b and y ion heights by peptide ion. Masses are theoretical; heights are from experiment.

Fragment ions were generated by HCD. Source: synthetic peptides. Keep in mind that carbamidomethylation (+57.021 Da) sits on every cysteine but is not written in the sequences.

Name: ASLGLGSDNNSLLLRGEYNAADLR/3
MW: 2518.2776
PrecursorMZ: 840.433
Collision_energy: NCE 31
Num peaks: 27
159.076 6 b2
175.119 5 y1
272.160 2 b3
288.203 40 y2
329.182 18 b4
403.230 1 y3
442.266 4 b5
474.267 1 y4
545.304 2 y5
582.791 4 y10^2+
639.333 5 y11^2+
659.347 2 y6
695.875 7 y12^2+
752.418 4 y13^2+
795.934 6 y14^2+
822.410 4 y7
852.955 6 y15^2+
909.977 17 y16^2+
951.453 1 y8
967.490 11 y17^2+
1008.474 4 y9
1011.006 23 y18^2+
1039.517 100 y19^2+
1096.059 16 y20^2+
1116.548 4 b22^2+
1124.569 38 y21^2+
1181.111 3 y22^2+

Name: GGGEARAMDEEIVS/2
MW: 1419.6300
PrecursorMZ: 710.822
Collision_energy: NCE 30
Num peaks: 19
106.050 1 y1
115.050 1 b2
172.072 1 b3
205.118 28 y2
301.114 2 b4
318.202 1 y3
423.182 3 b9^2+
487.703 11 b10^2+
528.253 4 b6
552.225 38 b11^2+
599.290 3 b7
608.767 7 b12^2+
730.330 9 b8
845.357 13 b9
974.400 13 b10
1103.442 100 b11
1120.530 1 y10
1216.526 56 b12
1315.595 1 b13

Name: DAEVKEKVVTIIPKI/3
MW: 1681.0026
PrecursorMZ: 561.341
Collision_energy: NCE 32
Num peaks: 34
132.102 11 y1
187.071 32 b2
260.197 11 y2
292.213 1 y5^2+
316.114 34 b3
342.736 2 y6^2+
357.250 100 y3
392.271 2 y7^2+
400.711 1 b7^2+
415.182 10 b4
450.245 15 b8^2+
470.334 19 y4
499.779 9 b9^2+
505.852 1 y9^2+
543.277 1 b5
550.303 3 b10^2+
570.374 2 y10^2+
583.418 11 y5
606.845 7 b11^2+
634.421 8 y11^2+
663.387 6 b12^2+
672.320 7 b6
683.955 7 y12^2+
684.465 35 y6
711.914 1 b13^2+
748.477 6 y13^2+
775.961 1 b14^2+
783.534 10 y7
800.415 9 b7
899.483 10 b8
998.552 3 b9
1099.599 2 b10
1212.683 2 b11
1325.767 4 b12

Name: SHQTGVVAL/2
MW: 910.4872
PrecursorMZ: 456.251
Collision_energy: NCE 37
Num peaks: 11
132.102 86 y1
203.139 53 y2
225.098 72 b2
256.117 2 b5^2+
302.207 1 y3
353.157 48 b3
454.204 13 b4
511.226 56 b5
610.294 100 b6
709.363 18 b7
780.400 2 b8

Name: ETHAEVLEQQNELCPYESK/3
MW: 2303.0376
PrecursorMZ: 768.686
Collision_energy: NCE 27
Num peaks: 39
147.113 5 y1
234.145 33 y2
312.155 6 y5^2+
334.156 1 b6^2+
363.187 14 y3
368.156 8 b3
390.698 3 b7^2+
392.171 7 y6^2+
439.194 8 b4
448.713 2 y7^2+
455.219 11 b8^2+
513.234 1 y8^2+
519.249 9 b9^2+
526.251 5 y4
568.236 18 b5
570.255 2 y9^2+
583.278 9 b10^2+
623.304 100 y5
634.285 5 y10^2+
640.299 11 b11^2+
667.305 49 b6
698.314 2 y11^2+
704.821 27 b12^2+
761.363 4 b13^2+
780.389 49 b7
783.334 67 y6
841.378 2 b14^2+
896.418 47 y7
909.431 42 b8
1025.461 21 y8
1037.481 20 y17^2+
1037.490 20 b9
1139.504 31 y9
1165.548 7 b10
1267.562 7 y10
1279.591 3 b11
1395.621 1 y11
1408.634 5 b12
1521.718 3 b13

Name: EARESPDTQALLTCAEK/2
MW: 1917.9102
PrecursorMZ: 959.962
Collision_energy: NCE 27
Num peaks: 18
147.113 35 y1
276.155 30 y2
347.193 30 y3
486.231 23 b4
507.223 53 y4
543.247 56 b10^2+
599.789 23 b11^2+
608.271 68 y5
656.331 24 b12^2+
721.355 50 y6
785.342 100 b7
895.441 55 y16^2+
1085.486 43 b10
1134.582 50 y10
1198.570 74 b11
1311.654 99 b12
1412.702 46 b13
1572.732 24 b14

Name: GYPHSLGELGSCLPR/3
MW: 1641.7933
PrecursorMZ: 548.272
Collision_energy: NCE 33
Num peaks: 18
175.119 26 y1
221.092 5 b2
272.172 29 y2
273.147 7 y4^2+
316.663 6 y5^2+
345.174 6 y6^2+
385.256 21 y3
421.196 5 b8^2+
545.286 41 y4
632.318 38 y5
655.320 7 b6
689.340 100 y6
711.862 8 y13^2+
712.341 12 b7
802.424 14 y7
841.384 34 b8
954.468 5 b9
1188.604 4 y11